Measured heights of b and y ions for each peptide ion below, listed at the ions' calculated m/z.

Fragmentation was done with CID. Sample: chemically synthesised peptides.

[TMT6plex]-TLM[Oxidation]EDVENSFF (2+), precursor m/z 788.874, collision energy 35
-----
313.1547,50 y2
400.1867,17 y3
444.3019,17 b2
514.2296,17 y4
591.3373,33 b3
643.2722,33 y5
720.3799,17 b4
742.3406,17 y6
835.4069,17 b5
934.4753,100 b6
986.4102,50 y8
1063.5179,83 b7
1177.5608,50 b8
1246.5297,83 y10
1264.5929,83 b9
-----

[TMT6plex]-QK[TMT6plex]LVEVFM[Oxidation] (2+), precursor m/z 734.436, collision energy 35
-----
313.1216,9 y2
358.2288,5 b1
412.1901,2 y3
464.3232,14 b4^2
528.8445,62 b5^2
541.2327,1 y4
578.3787,100 b6^2
651.9129,77 b7^2
715.4867,3 b2
828.5707,5 b3
927.6392,10 b4
1056.6818,12 b5
1110.6431,2 y7
1155.7501,14 b6
1302.8186,4 b7
-----

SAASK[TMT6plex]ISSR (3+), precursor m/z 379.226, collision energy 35
-----
131.5791,7 y2^2
159.0764,11 b2
175.1190,4 y1
230.1135,5 b3
262.1510,2 y2
317.1456,3 b4
337.7054,18 b5^2
349.1830,19 y3
394.2474,11 b6^2
410.2661,9 y5^2
437.7634,2 b7^2
453.7821,26 y6^2
462.2671,27 y4
481.2794,5 b8^2
489.3007,100 y7^2
-----

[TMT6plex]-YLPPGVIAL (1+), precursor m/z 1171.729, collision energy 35
-----
393.2336,7 b1
506.3176,27 b2
569.3657,4 y6
603.3704,4 b3
666.4185,100 y7
757.4446,5 b5
779.5026,13 y8
856.5130,26 b6
969.5970,34 b7
1040.6342,41 b8
-----

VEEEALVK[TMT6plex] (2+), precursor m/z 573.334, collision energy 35
-----
229.1183,4 b2
330.2363,2 y4^2
358.1609,5 b3
376.2757,100 y1
394.7576,1 y5^2
459.2789,11 y6^2
475.3441,77 y2
487.2035,8 b4
523.8002,4 y7^2
558.2406,29 b5
588.4282,32 y3
659.4653,14 y4
671.3246,48 b6
770.3931,54 b7
788.5079,6 y5
917.5505,6 y6
-----

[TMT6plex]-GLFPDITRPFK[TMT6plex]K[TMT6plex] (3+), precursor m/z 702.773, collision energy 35
-----
287.1917,2 b1
376.2757,3 y1
400.2757,6 b2
489.3311,5 y4^2
547.3442,8 b3
565.3320,5 b8^2
567.3816,2 y5^2
613.8584,1 b9^2
617.9055,3 y6^2
644.3969,2 b4
674.4474,100 y7^2
687.3926,5 b10^2
759.4238,32 b5
780.4873,14 y9^2
854.0215,5 y10^2
866.0215,3 b11^2
872.5079,1 b6
910.5635,1 y11^2
977.6548,20 y4
-----

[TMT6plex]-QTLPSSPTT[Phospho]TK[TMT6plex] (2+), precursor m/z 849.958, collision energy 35
-----
358.2288,33 b1
376.2757,35 y1
459.2765,25 b2
472.2386,8 y6^2
477.3234,77 y2
515.7546,33 y7^2
564.2810,2 y8^2
572.3605,100 b3
620.8230,5 y9^2
658.3374,22 y3
669.4133,13 b4
671.3469,6 y10^2
756.4453,80 b5
759.3851,14 y4
843.4774,7 b6
856.4379,6 y5
940.5301,9 b7
943.4699,5 y6
1030.5020,22 y7
1041.5778,4 b8
1127.5547,63 y8
1222.5918,2 b9
1240.6388,7 y9
1323.6395,9 b10
1341.6864,13 y10
-----

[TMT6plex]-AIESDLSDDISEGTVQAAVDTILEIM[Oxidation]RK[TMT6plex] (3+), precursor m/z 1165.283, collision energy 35
-----
543.3340,27 b3
624.8810,36 y8^2
630.3660,9 b4
745.3929,73 b5
858.4770,36 b6
921.5389,9 y5
945.5090,9 b7
995.5638,27 y16^2
1034.6229,18 y6
1060.5360,64 b8
1103.6012,27 y18^2
1147.7070,27 y7
1175.5630,55 b9
1217.6566,36 y20^2
1248.7548,18 y8
1275.1702,9 y21^2
1288.6470,55 b10
1318.6862,27 y22^2
1363.7816,18 y9
1375.6791,100 b11
1432.7417,9 y24^2
1462.8501,9 y10
1476.2577,36 y25^2
1504.7216,27 b12
1533.8872,18 y11
1540.7789,27 y26^2
1559.7867,9 b27^2
1597.3210,18 y27^2
1604.9243,9 y12
1662.7908,9 b14
1761.8591,18 b15
-----